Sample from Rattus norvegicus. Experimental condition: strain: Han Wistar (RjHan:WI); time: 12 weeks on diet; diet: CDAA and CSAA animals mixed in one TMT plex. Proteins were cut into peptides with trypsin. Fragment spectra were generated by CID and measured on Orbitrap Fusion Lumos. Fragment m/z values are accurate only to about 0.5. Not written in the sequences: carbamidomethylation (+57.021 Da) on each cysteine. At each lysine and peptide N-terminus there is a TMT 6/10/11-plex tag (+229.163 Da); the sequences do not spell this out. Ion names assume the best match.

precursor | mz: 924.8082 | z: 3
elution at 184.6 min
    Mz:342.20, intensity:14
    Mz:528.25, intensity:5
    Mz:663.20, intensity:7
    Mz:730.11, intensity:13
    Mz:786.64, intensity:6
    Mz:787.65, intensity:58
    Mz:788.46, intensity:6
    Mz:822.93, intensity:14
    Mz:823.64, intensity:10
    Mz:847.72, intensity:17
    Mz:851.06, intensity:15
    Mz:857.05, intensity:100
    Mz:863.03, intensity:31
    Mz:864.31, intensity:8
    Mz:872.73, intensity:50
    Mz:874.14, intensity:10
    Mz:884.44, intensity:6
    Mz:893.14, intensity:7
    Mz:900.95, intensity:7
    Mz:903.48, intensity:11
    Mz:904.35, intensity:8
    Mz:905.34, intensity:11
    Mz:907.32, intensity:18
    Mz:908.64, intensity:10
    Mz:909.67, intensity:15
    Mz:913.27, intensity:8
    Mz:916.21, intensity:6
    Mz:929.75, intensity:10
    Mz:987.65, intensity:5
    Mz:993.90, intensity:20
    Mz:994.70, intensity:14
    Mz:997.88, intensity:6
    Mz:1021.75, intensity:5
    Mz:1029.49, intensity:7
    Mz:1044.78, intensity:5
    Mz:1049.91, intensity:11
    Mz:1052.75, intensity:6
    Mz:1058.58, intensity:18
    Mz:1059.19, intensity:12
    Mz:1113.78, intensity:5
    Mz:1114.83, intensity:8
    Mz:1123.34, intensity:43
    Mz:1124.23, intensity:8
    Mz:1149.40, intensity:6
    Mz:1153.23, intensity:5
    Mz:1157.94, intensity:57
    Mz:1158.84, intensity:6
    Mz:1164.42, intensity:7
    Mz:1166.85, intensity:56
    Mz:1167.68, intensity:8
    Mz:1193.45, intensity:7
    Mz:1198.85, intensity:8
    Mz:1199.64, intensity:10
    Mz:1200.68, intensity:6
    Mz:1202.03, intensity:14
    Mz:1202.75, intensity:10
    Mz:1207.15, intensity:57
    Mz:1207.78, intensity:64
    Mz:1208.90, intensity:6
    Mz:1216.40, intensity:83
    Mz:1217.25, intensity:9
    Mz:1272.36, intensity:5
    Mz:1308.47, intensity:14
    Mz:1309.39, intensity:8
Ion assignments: 342.20 y2+ +HW | 528.25 y4+ +SV | 1029.49 y8+ | 1199.64 y10+ +AV | 1164.42 y18++ | 987.65 b7+ | 730.11 b9++ +NK | 787.65 b10++ +D | 822.93 b11++ +A | 872.73 b12++ +V | 929.75 b13++ +N | 1123.34 b16++ +EEE | 1166.85 b17++ +S | 1216.40 b18++ +V | 857.05 b19+++ +H | 884.44 y13-H2O++ | 1207.15 b18-H2O++ | 993.90 b14++ or y15++ | 1200.68 y10+ iso1
Best hit: SEVLESLNKDAVNEEESVHW (confidence 99%)
Theoretical neutral mass: 2771.4019 Da; Precursor error: +0.3 ppm; Neutral mass: 2771.403 Da